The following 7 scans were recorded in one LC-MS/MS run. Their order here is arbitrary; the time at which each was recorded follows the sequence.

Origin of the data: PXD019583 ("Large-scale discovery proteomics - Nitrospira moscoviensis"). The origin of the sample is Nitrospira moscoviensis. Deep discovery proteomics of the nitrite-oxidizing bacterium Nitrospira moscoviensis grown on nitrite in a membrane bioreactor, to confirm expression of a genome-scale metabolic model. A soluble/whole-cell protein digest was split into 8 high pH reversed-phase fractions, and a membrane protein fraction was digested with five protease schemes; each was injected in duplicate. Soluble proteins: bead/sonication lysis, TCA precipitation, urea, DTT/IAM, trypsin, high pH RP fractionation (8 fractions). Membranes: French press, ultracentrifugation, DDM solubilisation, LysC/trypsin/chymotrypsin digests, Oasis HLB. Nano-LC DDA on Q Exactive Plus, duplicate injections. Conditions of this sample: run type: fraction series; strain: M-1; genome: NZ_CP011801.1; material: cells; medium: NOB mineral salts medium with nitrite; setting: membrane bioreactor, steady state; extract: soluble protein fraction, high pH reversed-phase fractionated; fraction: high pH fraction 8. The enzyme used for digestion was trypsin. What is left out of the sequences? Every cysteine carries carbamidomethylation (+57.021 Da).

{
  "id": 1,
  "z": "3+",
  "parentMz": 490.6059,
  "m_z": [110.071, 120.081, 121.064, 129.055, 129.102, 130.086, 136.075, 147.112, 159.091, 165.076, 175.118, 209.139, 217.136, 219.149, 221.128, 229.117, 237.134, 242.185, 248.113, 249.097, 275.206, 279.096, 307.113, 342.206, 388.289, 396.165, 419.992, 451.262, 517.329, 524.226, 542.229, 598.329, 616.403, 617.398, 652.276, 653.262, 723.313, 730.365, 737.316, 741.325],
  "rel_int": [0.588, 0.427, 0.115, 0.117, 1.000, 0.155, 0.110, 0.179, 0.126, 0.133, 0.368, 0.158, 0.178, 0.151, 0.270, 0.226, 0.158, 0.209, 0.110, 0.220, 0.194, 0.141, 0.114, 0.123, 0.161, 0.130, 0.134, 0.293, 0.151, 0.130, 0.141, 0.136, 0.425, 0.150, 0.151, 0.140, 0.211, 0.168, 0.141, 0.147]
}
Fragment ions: 129.102: y1-H2O; 110.071: immonium H; 120.081: immonium F; 616.403: y5; 229.117: internal VE; 249.097: b2-NH3; 723.313: b6-H2O; 242.185: internal LK; 275.206: y2; 147.112: y1; 388.289: y3; 130.086: y1-NH3; 652.276: b5-H2O; 517.329: y4; 741.325: b6; 542.229: b4; 653.262: b5-NH3; 524.226: b4-H2O; 396.165: b3-NH3; 248.113: b2-H2O
Top hit: QHFEQAIVELKK [99%]
RT (min): 35.3

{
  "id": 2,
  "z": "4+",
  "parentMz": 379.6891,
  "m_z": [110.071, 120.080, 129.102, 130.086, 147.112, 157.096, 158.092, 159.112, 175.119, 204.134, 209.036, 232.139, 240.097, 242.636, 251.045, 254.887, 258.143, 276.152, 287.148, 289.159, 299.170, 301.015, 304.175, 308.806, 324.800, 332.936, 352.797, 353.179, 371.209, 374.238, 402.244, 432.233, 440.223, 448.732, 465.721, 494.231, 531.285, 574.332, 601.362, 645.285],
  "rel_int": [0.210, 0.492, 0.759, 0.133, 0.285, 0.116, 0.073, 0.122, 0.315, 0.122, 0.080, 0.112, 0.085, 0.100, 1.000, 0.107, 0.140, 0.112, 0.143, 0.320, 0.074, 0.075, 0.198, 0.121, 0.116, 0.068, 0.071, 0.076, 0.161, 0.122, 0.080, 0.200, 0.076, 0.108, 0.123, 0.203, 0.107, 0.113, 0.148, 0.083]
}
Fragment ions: 120.080: immonium F; 289.159: y3; 175.119: y1; 494.231: y10(2+); 432.233: b3; 304.175: b2; 287.148: b2-NH3; 465.721: y9(2+); 232.139: y2; 440.223: internal PGER; 158.092: y1-NH3
Top hit: FRQPGERPSGDGGR [99%]
RT (min): 11.8

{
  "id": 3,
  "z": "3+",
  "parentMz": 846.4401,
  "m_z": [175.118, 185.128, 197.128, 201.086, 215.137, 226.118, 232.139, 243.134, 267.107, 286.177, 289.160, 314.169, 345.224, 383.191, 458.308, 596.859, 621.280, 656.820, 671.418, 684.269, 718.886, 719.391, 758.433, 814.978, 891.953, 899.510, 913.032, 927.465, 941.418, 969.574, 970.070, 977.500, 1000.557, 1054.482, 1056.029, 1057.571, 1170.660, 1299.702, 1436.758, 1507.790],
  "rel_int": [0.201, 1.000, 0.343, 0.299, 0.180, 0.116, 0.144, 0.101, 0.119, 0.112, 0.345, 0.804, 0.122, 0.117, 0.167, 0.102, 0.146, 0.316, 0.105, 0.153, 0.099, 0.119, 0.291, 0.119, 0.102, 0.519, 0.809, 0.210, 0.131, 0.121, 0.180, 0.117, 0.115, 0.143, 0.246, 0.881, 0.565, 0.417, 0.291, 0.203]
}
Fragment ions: 185.128: b2; 1057.571: y10; 314.169: b3; 1170.660: y11; 899.510: y8; 1299.702: y12; 201.086: internal AE; 1436.758: y13; 1056.029: y21(2+); 927.465: y18(2+); 1507.790: y14; 175.118: y1; 215.137: internal EL-CO; 458.308: y4; 232.139: y2; 345.224: y3; 719.391: y13(2+) iso1; 267.107: internal HE; 1000.557: y9; 286.177: a3; 671.418: y6; 891.953: y17(2+); 243.134: internal EL; 718.886: y13(2+)
Top hit: IAELGTVASGMAHEIGTPMNVILGR [99%]
RT (min): 98.8

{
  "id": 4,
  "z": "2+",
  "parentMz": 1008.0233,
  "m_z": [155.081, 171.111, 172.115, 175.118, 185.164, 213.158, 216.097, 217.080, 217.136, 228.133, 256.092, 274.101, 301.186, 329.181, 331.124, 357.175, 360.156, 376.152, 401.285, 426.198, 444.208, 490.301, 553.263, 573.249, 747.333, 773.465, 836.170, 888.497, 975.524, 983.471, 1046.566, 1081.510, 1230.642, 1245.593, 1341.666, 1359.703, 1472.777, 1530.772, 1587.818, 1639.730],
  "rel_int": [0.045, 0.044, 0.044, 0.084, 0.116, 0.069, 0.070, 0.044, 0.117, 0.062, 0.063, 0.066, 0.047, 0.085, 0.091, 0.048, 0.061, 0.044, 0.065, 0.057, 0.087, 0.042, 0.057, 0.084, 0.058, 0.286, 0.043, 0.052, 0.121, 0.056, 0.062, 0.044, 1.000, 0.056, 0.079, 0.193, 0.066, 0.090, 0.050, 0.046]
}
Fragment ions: 1230.642: y12; 773.465: y7; 1359.703: y13; 975.524: y9; 185.164: a2; 331.124: internal DTGG; 329.181: internal TGGL; 175.118: y1; 1341.666: y13-H2O; 216.097: internal TGG; 213.158: b2; 274.101: internal DTG; 1472.777: y14; 401.285: y3; 256.092: internal DTG-H2O; 1046.566: y10; 228.133: internal GGL; 888.497: y8; 357.175: internal GGLE; 217.080: internal DT; 171.111: internal GL
Top hit: LVDTGGLEPSASDGMLALIR [99%]
RT (min): 92.4

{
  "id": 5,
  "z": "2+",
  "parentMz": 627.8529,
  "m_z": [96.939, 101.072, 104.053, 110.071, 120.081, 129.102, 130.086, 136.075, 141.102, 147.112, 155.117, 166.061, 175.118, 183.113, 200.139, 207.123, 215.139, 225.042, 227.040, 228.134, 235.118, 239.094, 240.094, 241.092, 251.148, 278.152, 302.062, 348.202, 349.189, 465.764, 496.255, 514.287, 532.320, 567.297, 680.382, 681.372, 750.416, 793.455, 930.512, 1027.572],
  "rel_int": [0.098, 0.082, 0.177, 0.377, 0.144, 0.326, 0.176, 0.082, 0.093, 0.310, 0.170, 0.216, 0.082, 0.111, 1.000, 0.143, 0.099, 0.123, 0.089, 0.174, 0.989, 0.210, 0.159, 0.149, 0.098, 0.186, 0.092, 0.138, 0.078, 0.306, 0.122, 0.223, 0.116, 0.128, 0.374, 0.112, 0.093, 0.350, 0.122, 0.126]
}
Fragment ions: 200.139: a2; 235.118: internal PH; 110.071: immonium H; 680.382: y6; 793.455: y7; 129.102: y1-H2O; 147.112: y1; 465.764: y8(2+); 514.287: y9(2+); 278.152: y2; 104.053: immonium M; 130.086: y1-NH3; 228.134: b2; 120.081: immonium F; 207.123: internal PH-CO; 348.202: internal IPH; 567.297: y5; 1027.572: y9; 930.512: y8; 496.255: y4; 532.320: internal PHIIA; 251.148: internal HI; 349.189: y3
Top hit: NIPHIIAFAMK [99%]
RT (min): 62.9

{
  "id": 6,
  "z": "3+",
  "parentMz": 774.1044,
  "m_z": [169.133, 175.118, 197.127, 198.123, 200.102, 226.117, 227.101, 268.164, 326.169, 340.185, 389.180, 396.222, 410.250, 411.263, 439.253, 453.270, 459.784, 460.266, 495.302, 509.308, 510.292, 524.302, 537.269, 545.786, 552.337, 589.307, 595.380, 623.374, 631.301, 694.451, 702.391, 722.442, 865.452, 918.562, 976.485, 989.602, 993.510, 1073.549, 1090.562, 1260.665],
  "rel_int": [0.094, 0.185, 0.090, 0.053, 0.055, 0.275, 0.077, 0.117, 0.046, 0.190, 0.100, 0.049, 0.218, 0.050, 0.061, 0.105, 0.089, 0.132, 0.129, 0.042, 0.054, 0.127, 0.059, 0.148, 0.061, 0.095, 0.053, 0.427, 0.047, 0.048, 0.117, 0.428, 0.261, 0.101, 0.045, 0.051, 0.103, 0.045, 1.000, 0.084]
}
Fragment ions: 1090.562: y8; 722.442: b7; 623.374: b6; 226.117: internal PQ; 865.452: y6; 340.185: internal PEI; 175.118: y1; 545.786: y8(2+); 460.266: y3; 524.302: internal PEIIA; 702.391: y5; 268.164: internal AVP; 453.270: internal PEII; 993.510: y7; 918.562: b9; 389.180: internal PQY; 589.307: y4; 169.133: a2; 197.127: b2; 1260.665: y10; 227.101: internal PE; 439.253: b4; 552.337: b5; 537.269: y8-NH3(2+); 200.102: internal AAG; 595.380: a6; 198.123: internal PQ-CO; 989.602: b10; 396.222: internal GLPQ; 694.451: a7; 326.169: b3; 976.485: y7-NH3; 509.308: internal PVAAGL
Top hit: VPEIIAVPVAAGLPQYLEWVR [98%]
RT (min): 103.6

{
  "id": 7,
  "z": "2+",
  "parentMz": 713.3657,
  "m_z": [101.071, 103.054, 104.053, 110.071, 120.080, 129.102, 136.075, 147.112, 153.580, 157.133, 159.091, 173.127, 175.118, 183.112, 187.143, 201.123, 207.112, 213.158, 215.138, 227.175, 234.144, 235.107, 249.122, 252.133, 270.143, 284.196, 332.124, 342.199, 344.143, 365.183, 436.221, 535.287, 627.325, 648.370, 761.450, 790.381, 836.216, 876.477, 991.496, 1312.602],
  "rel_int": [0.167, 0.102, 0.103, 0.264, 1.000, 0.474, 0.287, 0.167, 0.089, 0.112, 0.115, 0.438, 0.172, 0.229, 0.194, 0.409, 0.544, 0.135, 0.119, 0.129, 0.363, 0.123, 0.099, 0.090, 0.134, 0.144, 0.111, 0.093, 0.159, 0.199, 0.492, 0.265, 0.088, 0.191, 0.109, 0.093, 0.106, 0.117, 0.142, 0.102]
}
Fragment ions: 120.080: immonium F; 207.112: internal SF-CO; 436.221: y4; 129.102: y1-H2O; 173.127: a2; 201.123: b2; 234.144: y2; 535.287: y5; 183.112: b2-H2O; 365.183: y3; 648.370: y6; 147.112: y1; 344.143: internal DDL; 284.196: internal LVA; 991.496: y9; 213.158: internal LV; 270.143: b3-H2O; 227.175: internal LL; 235.107: internal SF; 876.477: y8; 761.450: y7; 104.053: immonium M; 342.199: internal DLL
Top hit: ISSFDDLLVAMSK [99%]
RT (min): 96.1